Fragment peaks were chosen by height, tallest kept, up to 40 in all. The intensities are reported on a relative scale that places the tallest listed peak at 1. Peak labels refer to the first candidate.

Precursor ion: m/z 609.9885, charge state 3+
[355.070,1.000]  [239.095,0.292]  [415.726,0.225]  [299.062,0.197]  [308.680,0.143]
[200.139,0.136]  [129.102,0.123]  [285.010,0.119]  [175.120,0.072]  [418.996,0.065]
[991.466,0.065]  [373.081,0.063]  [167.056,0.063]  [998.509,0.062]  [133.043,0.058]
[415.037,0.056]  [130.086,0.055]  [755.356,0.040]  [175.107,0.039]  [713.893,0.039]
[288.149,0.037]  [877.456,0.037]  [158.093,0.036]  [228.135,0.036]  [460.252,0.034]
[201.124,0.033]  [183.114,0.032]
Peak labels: 175.120 [y1 +R]; 460.252 [y4 +PTS]; 308.680 [y5²⁺ +R]; 415.726 [y7²⁺ +VD]; 713.893 [y13²⁺]; 288.149 [b2 +MR]; 998.509 [b9]; 158.093 [y1-NH3]
First choice: MRNPALSIDVDRPTSR
ID confidence: high, 90%
Modified residues: none
Chemical formula: C75H130N26O25S
Theoretical neutral mass: 1826.9421 Da
Error: +0.9 ppm
Cleavages seen: 6 of 15
Protein: Phosphoenolpyruvate carboxylase (ppc, Q9A871)
Taxon: Caulobacter vibrioides
Neutral mass: 1826.944 Da

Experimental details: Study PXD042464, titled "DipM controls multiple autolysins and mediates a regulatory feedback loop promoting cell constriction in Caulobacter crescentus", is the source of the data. The sample was taken from Caulobacter vibrioides. Sample conditions: strain: NA1000 derivative; material: cells; extract: anti-FLAG co-immunoprecipitation after formaldehyde crosslinking. The proteins were cleaved with trypsin. Instrument and fragmentation method: Q Exactive Plus, HCD.